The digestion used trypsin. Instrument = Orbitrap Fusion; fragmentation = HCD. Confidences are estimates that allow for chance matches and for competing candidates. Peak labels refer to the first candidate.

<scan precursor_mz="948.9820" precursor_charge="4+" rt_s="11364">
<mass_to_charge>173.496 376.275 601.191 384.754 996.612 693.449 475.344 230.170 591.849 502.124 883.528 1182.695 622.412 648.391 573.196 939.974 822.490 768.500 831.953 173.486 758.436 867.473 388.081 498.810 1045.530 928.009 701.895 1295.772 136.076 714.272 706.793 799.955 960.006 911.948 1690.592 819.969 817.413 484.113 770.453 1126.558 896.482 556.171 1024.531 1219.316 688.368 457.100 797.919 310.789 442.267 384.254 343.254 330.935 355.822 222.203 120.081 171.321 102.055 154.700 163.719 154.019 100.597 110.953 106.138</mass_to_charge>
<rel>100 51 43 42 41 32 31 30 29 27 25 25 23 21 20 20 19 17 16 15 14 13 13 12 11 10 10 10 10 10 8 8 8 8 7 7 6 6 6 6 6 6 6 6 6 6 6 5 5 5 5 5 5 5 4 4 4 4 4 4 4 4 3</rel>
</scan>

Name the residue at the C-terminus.
K, that is, lysine.

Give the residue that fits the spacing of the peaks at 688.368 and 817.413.
Gap of 129.045 observed, consistent with residue mass 129.043 for glutamate (E).

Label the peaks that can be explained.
{"376.28": "y1 +K[+229.1629]", "475.34": "y2 +V", "622.41": "y3 +F", "693.45": "y4 +A", "822.49": "y5 +E", "343.25": "b1 +[+229.1629]-L", "688.37": "b4 +TED", "817.41": "b5 +E", "1045.53": "b7 +VE", "701.90": "b8^2+ +K[+229.1629]", "758.44": "b9^2+ +L", "831.95": "b10^2+ +M[+15.9949]", "867.47": "b11^2+ +A", "960.01": "b13^2+ +GQ", "1024.53": "b14^2+ +E", "102.06": "immonium E", "120.08": "immonium F", "136.08": "immonium Y", "230.17": "tag ion"}

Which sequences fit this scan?
[+229.1629]-LTEDEVEK[+229.1629]LM[+15.9949]AGQEDSNGC[+57.0215]INYEAFVK[+229.1629] (99%)

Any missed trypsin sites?
Number missed: 1, directly after K8.

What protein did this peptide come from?
Myosin light chain 3 (A0A4X1T7W3), residues 165 to 191; it is shared, with other genes numbering 2.